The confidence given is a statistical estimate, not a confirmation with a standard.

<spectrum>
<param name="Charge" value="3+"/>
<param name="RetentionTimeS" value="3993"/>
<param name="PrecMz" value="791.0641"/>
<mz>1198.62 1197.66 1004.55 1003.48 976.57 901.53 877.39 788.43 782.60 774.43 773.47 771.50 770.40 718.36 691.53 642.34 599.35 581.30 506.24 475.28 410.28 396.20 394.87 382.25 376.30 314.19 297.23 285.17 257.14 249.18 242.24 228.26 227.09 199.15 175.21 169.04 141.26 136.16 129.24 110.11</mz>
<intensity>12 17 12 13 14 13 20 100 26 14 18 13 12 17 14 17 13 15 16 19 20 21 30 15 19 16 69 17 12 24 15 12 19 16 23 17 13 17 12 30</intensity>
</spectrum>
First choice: YIDDNGAQVVVPAQIPSEVNDK
Certainty: probable, 90%
Not ruled out: none
Precursor mass error: +0.1 ppm
Fragment assignments:
788.43 → y7
394.87 → y7(2+)
249.18 → a2
877.39 → b8
376.30 → y3
475.28 → y4
136.16 → imm. Y
1197.66 → y11
976.57 → b9
901.53 → y8
599.35 → y11(2+)
129.24 → y1-H2O
770.40 → y7-H2O
1198.62 → y11 M+1

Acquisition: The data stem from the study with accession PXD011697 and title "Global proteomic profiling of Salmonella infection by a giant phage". Material from Salmonella phage SPN3US was analysed. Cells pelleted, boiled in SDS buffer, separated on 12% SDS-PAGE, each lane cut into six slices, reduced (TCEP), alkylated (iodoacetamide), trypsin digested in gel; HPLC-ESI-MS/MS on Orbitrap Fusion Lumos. Recorded for this sample: material: cells; medium: M9CA medium with glucose. For digestion, trypsin was used. Acquisition was done on Orbitrap Fusion Lumos. MS2 resolution: low (0.5 m/z tolerance).